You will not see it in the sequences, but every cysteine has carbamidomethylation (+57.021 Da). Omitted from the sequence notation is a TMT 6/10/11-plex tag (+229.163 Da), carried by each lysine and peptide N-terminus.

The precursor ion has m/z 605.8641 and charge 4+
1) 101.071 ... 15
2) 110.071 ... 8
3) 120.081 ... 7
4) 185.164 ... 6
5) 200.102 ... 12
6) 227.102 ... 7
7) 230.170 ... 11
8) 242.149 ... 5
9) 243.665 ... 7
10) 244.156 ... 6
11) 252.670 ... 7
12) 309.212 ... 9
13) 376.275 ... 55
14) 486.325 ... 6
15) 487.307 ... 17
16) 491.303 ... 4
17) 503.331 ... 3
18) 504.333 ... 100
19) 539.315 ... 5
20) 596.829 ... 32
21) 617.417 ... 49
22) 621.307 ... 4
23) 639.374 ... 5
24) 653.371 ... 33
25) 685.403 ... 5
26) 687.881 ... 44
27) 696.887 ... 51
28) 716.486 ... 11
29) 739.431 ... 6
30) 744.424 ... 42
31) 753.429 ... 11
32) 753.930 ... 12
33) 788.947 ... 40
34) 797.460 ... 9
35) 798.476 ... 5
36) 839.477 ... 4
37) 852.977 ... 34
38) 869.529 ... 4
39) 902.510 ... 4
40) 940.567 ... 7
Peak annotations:
101.07,imm(Q)
110.07,imm(H)
200.10,internal AQ
230.17,tag ion
242.15,internal IQ
244.16,y2-NH3++
252.67,y2++
309.21,y3++
376.28,y1
486.33,y2-H2O
487.31,y2-NH3
504.33,y2
539.32,b9++
596.83,b10++
617.42,y3
653.37,b11++
685.40,b5
687.88,b12-H2O++
696.89,b12++
716.49,y4
744.42,b13-H2O++
753.43,b13++
753.93,b13++ M+1
788.95,b14++
852.98,b15++
869.53,b7
902.51,b16++
940.57,b8
Top hit: DIAGVLAAHDISIAQVIQK - secure
Modifications: only the fixed ones
Theoretical neutral mass: 2419.4204 Da
Mass error: +2.8 ppm
Bonds covered: 13 of 18
Measured neutral mass: 2419.427 Da
Residues the ladder does not order: D1-V5, L6-A7

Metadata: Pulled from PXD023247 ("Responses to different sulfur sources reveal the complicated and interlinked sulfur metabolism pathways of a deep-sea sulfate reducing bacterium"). Sample organism: Oceanidesulfovibrio marinus. Sample conditions: run type: fraction series; strain: CS1; material: cells. Protein digestion was performed with trypsin. Instrument used: Q Exactive Plus. Fragmentation used: HCD.